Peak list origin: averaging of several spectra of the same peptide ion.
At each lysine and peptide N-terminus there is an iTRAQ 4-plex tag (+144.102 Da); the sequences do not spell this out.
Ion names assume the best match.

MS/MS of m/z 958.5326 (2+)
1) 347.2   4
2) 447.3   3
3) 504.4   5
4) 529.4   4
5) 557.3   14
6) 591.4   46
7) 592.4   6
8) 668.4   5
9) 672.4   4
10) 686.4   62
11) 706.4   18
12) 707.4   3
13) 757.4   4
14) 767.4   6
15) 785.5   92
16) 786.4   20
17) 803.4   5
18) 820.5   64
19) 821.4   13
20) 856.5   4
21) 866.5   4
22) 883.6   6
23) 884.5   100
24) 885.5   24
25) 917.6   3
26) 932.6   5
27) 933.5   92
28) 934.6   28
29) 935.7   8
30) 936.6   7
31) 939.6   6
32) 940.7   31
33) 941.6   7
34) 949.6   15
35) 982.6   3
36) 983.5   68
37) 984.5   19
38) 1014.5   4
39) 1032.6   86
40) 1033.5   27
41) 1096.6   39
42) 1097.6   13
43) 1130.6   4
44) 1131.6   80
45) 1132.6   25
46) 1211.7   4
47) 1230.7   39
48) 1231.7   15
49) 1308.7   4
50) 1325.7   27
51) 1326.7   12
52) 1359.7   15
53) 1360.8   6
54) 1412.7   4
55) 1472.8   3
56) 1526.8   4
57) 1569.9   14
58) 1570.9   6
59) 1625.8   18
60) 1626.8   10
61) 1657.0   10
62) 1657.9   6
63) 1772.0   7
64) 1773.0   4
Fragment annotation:
884.5 b7
785.5 b6 or y14^2
933.5 y8
1032.6 y9
1131.6 y10
983.5 b8
820.5 y7
686.4 b5
591.4 y5
1230.7 y11
1096.6 b9
934.6 y8 13C
1325.7 b11
1033.5 y9 13C
1132.6 y10 13C
885.5 b7 13C
984.5 b8 13C
706.4 y6
1625.8 b15
1359.7 y12
949.6 parent-18^2
1231.7 y11 13C
557.3 b4
1569.9 y14
821.4 y7 13C
1097.6 b9 13C
1326.7 b11 13C
1657.0 y15
1626.8 b15 13C
1360.8 y12 13C
1570.9 y14 13C
767.4 b6-18
1657.9 y15 13C
592.4 y5 13C
504.4 y4
803.4 y7-17
668.4 b5-18
1412.7 b12
757.4 a6
866.5 b7-18
856.5 a7
347.2 b2
1308.7 b11-17
529.4 a4
1526.8 b14
1014.5 y9-18
707.4 y6 13C
447.3 y3
1472.8 y13
Proposed sequence: DSPLEVVVLNDSGGVK
Chance of being right: 99%
Source protein: Glyceraldehyde-3-phosphate dehydrogenase GAPB, chloroplastic (GAPB, P25857)

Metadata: Sample species: Arabidopsis thaliana. Fragmentation type: CID. Low-resolution MS/MS; allow 0.5 m/z on fragment masses.